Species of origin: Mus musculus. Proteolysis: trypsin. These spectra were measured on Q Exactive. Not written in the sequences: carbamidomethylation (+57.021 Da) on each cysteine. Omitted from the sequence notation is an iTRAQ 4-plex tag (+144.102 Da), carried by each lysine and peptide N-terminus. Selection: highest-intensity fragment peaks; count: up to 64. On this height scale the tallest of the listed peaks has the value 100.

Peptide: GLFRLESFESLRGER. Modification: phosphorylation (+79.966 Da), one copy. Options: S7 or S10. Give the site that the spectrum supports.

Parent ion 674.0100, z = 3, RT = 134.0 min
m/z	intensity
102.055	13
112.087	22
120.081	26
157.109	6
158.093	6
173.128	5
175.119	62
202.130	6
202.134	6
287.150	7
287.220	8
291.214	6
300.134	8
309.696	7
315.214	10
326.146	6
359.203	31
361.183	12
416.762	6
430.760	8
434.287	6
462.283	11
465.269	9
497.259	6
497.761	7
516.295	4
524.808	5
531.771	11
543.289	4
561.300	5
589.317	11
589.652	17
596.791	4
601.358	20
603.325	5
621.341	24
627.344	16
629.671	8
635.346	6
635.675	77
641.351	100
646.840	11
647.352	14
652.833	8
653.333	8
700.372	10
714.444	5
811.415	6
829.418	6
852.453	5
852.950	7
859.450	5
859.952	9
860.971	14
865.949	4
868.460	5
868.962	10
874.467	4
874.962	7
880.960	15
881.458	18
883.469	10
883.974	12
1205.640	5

On the basis of y6++ at 359.203 and y8++ at 497.259, the site that fits is S7, not S10. The residue carrying it is S7: GLFRLES(ph)FESLRGER.

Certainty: very strong
Ion assignments: 102.06 is imm. E, 112.09 is imm. R-NH3, 120.08 is imm. F, 157.11 is y1-H2O+, 158.09 is y1-NH3+, 175.12 is y1+, 202.13 is b1+, 287.22 is a2+, 309.70 is b4++, 315.21 is b2+, 359.20 is y6++, 361.18 is y3+, 430.76 is b6++, 434.29 is a3+, 462.28 is b3+, 465.27 is b7-H3PO4++, 497.26 is y8++, 497.76 is y8++ iso1, 531.77 is y9-H3PO4++, 601.36 is b4-NH3+, 603.33 is b9-H3PO4++, 641.35 is parent-H3PO4+++, 646.84 is b10-H3PO4++, 652.83 is y11-H3PO4++, 653.33 is y11-H3PO4++ iso1, 700.37 is y6-NH3+, 714.44 is b5-NH3+, 829.42 is y7-NH3+, 874.47 is b14-H3PO4++, 874.96 is b14-H3PO4++ iso1, 1205.64 is b9-H3PO4+